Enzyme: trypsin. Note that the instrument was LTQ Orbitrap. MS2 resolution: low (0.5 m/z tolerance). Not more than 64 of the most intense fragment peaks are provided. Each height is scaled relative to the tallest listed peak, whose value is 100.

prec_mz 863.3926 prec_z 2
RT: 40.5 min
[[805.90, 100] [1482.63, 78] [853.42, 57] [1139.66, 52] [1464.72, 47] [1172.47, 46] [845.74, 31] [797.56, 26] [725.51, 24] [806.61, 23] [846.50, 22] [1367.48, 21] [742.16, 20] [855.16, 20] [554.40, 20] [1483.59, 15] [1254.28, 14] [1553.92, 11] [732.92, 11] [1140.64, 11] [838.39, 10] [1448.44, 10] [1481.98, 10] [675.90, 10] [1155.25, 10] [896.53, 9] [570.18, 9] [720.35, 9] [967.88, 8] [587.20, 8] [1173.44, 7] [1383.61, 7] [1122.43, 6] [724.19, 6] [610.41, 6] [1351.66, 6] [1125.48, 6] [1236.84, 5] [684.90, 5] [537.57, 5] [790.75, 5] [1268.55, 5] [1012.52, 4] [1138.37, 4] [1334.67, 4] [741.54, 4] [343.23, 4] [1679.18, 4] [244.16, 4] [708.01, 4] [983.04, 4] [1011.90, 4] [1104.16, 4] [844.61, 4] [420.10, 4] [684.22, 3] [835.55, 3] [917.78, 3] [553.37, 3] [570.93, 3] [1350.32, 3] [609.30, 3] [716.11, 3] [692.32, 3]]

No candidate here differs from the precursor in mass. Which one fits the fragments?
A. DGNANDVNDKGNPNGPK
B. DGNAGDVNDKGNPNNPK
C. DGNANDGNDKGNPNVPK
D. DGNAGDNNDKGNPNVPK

Choice C, DGNANDGNDKGNPNVPK.

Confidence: very high
Matched peaks:
| m/z | ion |
|---|---|
| 244.16 | y(2) |
| 343.23 | y(3) |
| 554.40 | y(5) |
| 570.18 | b(6)-NH3 |
| 587.20 | b(6) |
| 675.90 | y(13)-H2O++ |
| 684.90 | y(13)++ |
| 692.32 | b(14)++ |
| 720.35 | y(14)++ |
| 725.51 | y(7) |
| 742.16 | b(15)++ |
| 805.90 | y(16)++ |
| 835.55 | y(8)-H2O |
| 853.42 | y(8) |
| 1139.66 | y(11) |
| 1140.64 | y(11) iso1 |
| 1172.47 | b(12) |
| 1173.44 | b(12) iso1 |
| 1351.66 | y(13)-NH3 |
| 1383.61 | b(14) |
| 1464.72 | b(15)-H2O |
| 1482.63 | b(15) |
| 1483.59 | b(15) iso1 |
| 1553.92 | y(15) |